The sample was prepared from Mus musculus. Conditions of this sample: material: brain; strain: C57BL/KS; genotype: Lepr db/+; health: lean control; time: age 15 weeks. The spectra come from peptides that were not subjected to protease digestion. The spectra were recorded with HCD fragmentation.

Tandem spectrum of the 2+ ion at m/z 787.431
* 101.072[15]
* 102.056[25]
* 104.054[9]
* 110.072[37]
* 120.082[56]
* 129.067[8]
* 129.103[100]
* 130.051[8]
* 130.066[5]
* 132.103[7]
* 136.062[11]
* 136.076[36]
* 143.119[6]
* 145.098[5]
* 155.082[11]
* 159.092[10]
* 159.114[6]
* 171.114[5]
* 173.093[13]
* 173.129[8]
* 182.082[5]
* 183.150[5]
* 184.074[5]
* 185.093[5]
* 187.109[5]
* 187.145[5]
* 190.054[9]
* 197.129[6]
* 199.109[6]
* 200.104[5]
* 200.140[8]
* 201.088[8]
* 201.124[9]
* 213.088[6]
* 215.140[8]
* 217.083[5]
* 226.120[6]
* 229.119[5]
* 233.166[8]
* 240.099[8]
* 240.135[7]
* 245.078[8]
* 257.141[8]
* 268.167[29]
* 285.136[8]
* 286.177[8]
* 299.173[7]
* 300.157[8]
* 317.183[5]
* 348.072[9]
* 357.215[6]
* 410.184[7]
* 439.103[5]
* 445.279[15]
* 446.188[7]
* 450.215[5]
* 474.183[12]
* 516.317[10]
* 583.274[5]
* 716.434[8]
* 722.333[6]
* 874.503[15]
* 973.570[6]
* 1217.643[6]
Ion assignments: 132.103 = y1; 317.183 = y3; 445.279 = y4; 516.317 = y5; 716.434 = y7; 874.503 = y9; 973.570 = y10; 1217.643 = y12; 173.093 = b2; 286.177 = b3; 357.215 = b4; 171.114 = y2-H2O; 299.173 = y3-H2O; 300.157 = y3-NH3; 155.082 = b2-H2O; 268.167 = b3-H2O; 583.274 = b6-H2O; 145.098 = a2; 101.072 = imm Q; 102.056 = imm E
ID: ATLADEVSASLAKQGL, probability 99%
Mods: none; Elemental formula: C67H116N18O25; Explained intensity: 29%; From protein: Microtubule-associated protein tau (Mapt, P10637); Species: Mus musculus; Residues the ladder does not order: A1-T2, D5-E6, S8-A9, S10-L11, Q14-G15